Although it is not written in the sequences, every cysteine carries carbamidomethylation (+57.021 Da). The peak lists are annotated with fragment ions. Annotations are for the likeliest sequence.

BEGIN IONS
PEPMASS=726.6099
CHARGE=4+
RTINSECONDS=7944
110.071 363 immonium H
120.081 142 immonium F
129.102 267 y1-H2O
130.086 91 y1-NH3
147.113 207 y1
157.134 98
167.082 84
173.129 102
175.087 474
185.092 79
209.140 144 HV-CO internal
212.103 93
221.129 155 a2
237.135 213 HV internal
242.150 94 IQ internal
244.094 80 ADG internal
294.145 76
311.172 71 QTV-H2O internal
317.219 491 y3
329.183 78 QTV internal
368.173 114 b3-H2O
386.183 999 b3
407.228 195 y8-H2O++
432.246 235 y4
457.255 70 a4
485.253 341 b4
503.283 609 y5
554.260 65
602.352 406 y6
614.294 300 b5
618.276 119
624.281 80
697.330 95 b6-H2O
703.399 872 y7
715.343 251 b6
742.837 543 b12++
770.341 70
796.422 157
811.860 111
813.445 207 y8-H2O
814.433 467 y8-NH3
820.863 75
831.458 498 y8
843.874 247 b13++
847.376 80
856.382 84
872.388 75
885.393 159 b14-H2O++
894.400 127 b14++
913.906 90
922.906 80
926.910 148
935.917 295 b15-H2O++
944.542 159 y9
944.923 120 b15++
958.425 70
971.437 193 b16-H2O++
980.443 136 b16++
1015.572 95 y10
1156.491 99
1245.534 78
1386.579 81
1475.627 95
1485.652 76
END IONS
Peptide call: TFHVETPEEREEW(+15.99)TTAIQTVADGLK
Estimated confidence: high
Formula: C127H195N33O45 | Calculated mass: 2902.3985 Da | Matched intensity: 79% | Bond coverage: 16 of 24 | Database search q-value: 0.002 | Protein match: RAC-alpha serine/threonine-protein kinase (AKT1, P31749) | Organism: Homo sapiens | Precursor neutral mass: 2902.410 Da | Order not fixed by the main ion series: T1-H3, P7-E12, G23-L24

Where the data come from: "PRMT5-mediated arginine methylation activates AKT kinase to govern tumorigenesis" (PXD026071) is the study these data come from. Sample species: Homo sapiens. Sample conditions: strain: HEK293T; material: cells; genotype: HA-AKT1 overexpression; time: 48 h post transfection; extract: HA immunoprecipitation, AKT1 gel band. Proteolysis: trypsin. The spectra come from Orbitrap Fusion Lumos, and fragmentation was by HCD.